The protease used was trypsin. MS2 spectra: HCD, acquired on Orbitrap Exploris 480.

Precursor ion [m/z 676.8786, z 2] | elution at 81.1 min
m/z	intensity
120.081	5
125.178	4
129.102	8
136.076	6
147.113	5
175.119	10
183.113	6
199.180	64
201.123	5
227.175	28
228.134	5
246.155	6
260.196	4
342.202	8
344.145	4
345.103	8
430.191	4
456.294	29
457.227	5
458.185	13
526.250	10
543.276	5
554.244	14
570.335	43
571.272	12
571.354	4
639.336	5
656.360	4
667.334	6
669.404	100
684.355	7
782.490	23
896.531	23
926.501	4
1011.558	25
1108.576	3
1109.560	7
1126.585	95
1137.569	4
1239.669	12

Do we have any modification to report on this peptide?
No modification to report.

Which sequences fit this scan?
ILDDNIVNPLAR
Reliability: 0.99

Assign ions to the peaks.
y1 at 175.12, a2 at 199.18, b2 at 227.18, int NI at 228.13, y2 at 246.16, b3 at 342.20, int LDD at 344.15, int DDN at 345.10, y4 at 456.29, b4 at 457.23, int LDDN at 458.19, a5 at 543.28, b5-NH3 at 554.24, y5 at 570.34, b5 at 571.27, a6 at 656.36, b6-NH3 at 667.33, y6 at 669.40, b6 at 684.36, y7 at 782.49, y8 at 896.53, y9 at 1011.56, y10-H2O at 1108.58, y10-NH3 at 1109.56, y10 at 1126.59, y11 at 1239.67

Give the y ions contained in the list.
y1, y2, y4, y5, y6, y7, y8, y9, y10 and y11.

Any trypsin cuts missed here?
Missed cleavages: none.

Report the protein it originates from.
Multidrug resistance protein MdtB (mdtB, A0A6N2RBE3, Bacteroides intestinalis), residues 155 to 166 (shared; other genes: 4).